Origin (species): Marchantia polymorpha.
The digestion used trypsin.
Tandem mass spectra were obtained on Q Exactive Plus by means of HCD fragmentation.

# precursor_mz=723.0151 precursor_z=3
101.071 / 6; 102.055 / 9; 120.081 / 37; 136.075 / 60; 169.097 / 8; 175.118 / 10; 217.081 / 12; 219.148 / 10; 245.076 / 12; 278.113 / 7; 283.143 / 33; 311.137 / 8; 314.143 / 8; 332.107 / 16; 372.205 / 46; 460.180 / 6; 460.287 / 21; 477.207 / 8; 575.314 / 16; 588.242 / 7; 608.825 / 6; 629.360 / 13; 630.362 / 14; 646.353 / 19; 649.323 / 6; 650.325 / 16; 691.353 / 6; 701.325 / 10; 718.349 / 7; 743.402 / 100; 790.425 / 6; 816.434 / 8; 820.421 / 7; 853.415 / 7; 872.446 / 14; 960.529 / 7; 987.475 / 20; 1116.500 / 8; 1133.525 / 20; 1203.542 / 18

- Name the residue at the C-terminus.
  R, that is, arginine.

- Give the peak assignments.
  175.12 y1; 460.29 y4; 575.31 y5; 646.35 y6; 743.40 y7; 372.21 y7²⁺; 872.45 y8; 987.48 y9; 1203.54 y11; 477.21 b5; 718.35 b7; 460.18 b5-NH3; 588.24 b6-NH3; 701.33 b7-NH3; 101.07 a2; 169.10 PA internal; 217.08 SE internal; 245.08 ED internal; 278.11 YN internal; 314.14 NAQ internal; 332.11 SED internal; 102.06 imm(E); 120.08 imm(F); 136.08 imm(Y)

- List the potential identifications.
  1) GAYNAQIFVSEDEPADSVVR - 99%

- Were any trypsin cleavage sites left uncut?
  No missed sites.

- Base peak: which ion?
  The ion observed at m/z 743.402 is y7. It represents the last 7 residues (PADSVVR), charge 1+.

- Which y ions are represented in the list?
  y1, y4, y5, y6, y7, y8, y9 and y11.

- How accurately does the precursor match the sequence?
  The theoretical value, m/z 723.0149, yields a relative error of +0.3 ppm.